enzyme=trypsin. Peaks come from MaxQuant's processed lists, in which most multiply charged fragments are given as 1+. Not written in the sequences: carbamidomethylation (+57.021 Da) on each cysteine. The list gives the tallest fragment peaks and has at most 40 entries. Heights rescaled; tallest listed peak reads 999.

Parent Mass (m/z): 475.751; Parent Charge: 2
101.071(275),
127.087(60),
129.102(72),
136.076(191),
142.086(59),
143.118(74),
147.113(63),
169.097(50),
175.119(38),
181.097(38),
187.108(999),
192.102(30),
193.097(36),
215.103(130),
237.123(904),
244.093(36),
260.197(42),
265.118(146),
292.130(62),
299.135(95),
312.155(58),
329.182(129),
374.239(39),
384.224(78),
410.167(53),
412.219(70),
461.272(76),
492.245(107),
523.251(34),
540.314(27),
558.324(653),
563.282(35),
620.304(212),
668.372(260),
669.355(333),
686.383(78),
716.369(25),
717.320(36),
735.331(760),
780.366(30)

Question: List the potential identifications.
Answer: TYQPSNIK - 0.99

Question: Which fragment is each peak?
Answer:
- a2, 237.123
- y5, 558.324
- y6-NH3, 669.355
- immonium Q, 101.071
- y6-H2O, 668.372
- immonium Y, 136.076
- b2, 265.118
- internal-PSN, 299.135
- y6, 686.383
- y4, 461.272
- y1-H2O, 129.102
- internal-PSNI, 412.219
- y1, 147.113
- internal-YQ, 292.130
- y2, 260.197
- y3, 374.239
- y5-H2O, 540.314